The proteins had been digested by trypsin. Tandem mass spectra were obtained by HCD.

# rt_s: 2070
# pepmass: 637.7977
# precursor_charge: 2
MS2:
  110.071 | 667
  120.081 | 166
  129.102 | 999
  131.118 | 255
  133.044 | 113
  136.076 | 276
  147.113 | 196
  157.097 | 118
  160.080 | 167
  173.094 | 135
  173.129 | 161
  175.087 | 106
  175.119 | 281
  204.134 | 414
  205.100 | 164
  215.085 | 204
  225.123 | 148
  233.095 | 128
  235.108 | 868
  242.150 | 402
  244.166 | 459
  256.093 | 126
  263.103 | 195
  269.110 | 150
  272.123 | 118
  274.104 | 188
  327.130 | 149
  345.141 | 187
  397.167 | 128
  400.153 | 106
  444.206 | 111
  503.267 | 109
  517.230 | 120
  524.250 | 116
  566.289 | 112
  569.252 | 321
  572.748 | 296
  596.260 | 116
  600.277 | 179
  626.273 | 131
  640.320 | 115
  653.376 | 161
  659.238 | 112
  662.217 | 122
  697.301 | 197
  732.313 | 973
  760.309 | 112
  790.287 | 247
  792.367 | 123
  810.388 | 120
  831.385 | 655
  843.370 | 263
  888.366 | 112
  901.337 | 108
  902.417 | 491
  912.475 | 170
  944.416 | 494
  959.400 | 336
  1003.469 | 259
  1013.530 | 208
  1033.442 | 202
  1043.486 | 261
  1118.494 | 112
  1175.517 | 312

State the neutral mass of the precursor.
With 1.00728 as the proton mass, (m/z − 1.00728) × 2 = 1273.581 Da.

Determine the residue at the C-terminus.
K = lysine.

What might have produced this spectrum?
IQMMMHMQPK
Confidence: almost certain

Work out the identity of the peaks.
Imm-H: 110.07
y1-H2O+: 129.10
y1+: 147.11
b2-NH3+: 225.12
b2+: 242.15
y2+: 244.17
int. HMQ: 397.17
y4+: 503.27
y8++: 517.23
y9-NH3++: 572.75
y5+: 640.32
y7+: 902.42
y8+: 1033.44

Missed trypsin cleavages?
The peptide contains none.